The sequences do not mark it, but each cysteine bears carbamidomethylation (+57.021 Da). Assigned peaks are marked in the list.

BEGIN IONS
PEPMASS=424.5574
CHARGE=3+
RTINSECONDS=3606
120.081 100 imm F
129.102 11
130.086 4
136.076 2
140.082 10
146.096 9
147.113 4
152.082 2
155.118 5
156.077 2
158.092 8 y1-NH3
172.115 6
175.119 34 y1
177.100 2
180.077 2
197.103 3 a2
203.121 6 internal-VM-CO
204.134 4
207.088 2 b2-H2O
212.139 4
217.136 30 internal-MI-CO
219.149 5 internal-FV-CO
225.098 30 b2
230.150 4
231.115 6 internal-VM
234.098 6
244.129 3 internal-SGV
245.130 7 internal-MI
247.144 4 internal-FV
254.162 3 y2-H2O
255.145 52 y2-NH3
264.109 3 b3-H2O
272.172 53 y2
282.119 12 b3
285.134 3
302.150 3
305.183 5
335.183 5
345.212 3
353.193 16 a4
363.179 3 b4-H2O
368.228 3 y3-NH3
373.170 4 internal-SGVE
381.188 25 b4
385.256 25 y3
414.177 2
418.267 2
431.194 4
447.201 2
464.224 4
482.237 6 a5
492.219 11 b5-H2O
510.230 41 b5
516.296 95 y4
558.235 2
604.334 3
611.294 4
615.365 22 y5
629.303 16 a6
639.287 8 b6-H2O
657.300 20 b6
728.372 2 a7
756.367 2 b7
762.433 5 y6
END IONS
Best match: HSGVEFVMIPR
Conf.: secure
Modifications: none
Elemental formula: C57H90N16O15S
Monoisotopic mass: 1270.6492 Da
Precursor error: +0.9 ppm
Bond coverage: 9 of 10
Taxon: Treponema denticola
Neutral mass: 1270.650 Da

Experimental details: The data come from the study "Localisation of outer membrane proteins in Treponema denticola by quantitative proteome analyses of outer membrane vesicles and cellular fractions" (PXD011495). The biological source of the sample is Treponema denticola ATCC 35405. Recorded for this sample: strain: ATCC 35405. Digestion of the proteins employed trypsin. Instrument | Q Exactive.